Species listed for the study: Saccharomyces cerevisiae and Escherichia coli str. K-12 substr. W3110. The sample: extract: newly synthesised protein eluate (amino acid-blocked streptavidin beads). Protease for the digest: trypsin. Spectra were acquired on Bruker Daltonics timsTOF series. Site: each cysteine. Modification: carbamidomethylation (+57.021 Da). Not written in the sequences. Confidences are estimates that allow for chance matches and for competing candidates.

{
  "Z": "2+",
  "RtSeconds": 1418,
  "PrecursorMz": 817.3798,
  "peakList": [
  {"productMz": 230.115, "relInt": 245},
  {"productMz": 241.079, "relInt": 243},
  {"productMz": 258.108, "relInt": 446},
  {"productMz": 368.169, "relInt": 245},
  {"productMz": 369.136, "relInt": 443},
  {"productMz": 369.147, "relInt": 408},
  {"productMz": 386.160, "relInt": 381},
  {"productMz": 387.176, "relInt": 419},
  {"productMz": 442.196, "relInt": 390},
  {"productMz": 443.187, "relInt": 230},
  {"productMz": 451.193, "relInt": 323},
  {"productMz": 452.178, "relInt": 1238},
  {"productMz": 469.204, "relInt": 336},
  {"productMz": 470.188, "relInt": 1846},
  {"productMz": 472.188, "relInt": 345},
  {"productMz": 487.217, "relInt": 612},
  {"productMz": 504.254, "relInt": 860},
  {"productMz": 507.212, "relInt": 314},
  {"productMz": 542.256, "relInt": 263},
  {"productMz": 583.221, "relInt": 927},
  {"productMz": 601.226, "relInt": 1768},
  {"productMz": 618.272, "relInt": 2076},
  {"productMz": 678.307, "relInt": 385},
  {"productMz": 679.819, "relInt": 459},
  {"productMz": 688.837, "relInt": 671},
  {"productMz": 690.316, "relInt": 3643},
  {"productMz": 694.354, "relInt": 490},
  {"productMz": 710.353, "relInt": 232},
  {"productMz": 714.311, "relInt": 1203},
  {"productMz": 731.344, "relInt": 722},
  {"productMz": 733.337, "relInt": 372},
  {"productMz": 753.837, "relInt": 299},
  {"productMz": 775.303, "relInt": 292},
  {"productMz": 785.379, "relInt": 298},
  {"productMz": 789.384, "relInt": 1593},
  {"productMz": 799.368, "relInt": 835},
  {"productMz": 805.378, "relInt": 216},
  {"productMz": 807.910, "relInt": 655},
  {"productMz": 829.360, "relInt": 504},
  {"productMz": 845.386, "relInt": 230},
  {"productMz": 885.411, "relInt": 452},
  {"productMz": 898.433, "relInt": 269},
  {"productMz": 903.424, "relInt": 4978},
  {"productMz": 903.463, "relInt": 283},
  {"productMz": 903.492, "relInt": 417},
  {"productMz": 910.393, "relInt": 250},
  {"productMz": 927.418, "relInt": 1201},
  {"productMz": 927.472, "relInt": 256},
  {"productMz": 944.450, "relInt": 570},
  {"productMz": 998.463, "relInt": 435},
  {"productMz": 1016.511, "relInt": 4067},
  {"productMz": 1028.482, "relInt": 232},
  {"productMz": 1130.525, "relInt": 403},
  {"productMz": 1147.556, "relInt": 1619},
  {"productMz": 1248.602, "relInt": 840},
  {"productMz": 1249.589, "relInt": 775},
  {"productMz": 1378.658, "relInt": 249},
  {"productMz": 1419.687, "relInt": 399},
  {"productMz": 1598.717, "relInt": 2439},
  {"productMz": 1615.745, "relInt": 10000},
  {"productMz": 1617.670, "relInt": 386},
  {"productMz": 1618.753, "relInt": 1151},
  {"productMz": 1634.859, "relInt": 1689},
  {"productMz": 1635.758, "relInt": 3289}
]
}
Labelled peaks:
504.254	y5
690.316	y7
789.384	y8
903.424	y9
1016.511	y10
1147.556	y11
1248.602	y12
688.837	y13++
258.108	b2
386.160	b3
487.217	b4
731.344	b6
845.386	b7
944.450	b8
1130.525	b10
885.411	y9-H2O
679.819	y13-H2O++
241.079	b2-NH3
369.136	b3-NH3
469.204	b4-H2O
470.188	b4-NH3
601.226	b5-NH3
714.311	b6-NH3
927.418	b8-NH3
998.463	b9-NH3
230.115	a2
Peptide: QEQTMLNVADNSGAR
Certainty: 0.99
Formula: C64H108N22O26S
Cleavages seen: 8 of 14
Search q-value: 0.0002
Protein match: Large ribosomal subunit protein uL14 (rplN, P0ADY5)
Location: 3-17
Termini: one end was not made by the enzyme